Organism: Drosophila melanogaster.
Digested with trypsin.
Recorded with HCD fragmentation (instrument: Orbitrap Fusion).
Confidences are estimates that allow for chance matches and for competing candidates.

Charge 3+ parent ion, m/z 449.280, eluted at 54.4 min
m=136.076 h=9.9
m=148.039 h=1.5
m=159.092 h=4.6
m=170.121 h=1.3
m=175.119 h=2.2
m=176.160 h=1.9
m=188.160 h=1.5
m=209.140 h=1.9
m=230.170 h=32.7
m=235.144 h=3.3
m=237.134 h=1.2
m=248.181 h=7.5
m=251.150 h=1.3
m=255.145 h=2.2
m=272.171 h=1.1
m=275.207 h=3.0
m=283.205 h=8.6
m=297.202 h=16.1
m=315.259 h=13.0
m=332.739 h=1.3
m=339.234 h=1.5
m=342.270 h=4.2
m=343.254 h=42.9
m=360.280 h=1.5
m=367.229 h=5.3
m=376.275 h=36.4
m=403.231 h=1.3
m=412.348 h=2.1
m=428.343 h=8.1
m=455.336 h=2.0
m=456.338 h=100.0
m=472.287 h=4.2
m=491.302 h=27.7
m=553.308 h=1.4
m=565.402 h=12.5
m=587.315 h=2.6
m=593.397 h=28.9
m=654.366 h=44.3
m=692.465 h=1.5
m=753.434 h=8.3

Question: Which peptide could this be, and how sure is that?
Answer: (tmt)-ILHVYDK(tmt)
Conf.: secure, 99%

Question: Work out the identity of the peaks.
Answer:
| m/z | ion |
|---|---|
| 376.275 | y1 +K(tmt) |
| 491.302 | y2 +D |
| 654.366 | y3 +Y |
| 753.434 | y4 +V |
| 343.254 | b1 +(tmt)-I |
| 456.338 | b2 +L |
| 593.397 | b3 +H |
| 297.202 | b3^2+ |
| 692.465 | b4 +V |
| 315.259 | a1 |
| 428.343 | a2 |
| 565.402 | a3 |
| 209.140 | int HV-28 |
| 237.134 | int HV |
| 251.150 | int LH |
| 136.076 | Imm-Y |
| 230.170 | intact tag |

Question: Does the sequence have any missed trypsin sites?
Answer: No.

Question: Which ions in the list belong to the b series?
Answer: b1, b2, b3 and b4.

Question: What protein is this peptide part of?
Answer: Scavenger receptor class B member 1 (emp, Q8IGY0), residues 363 to 369.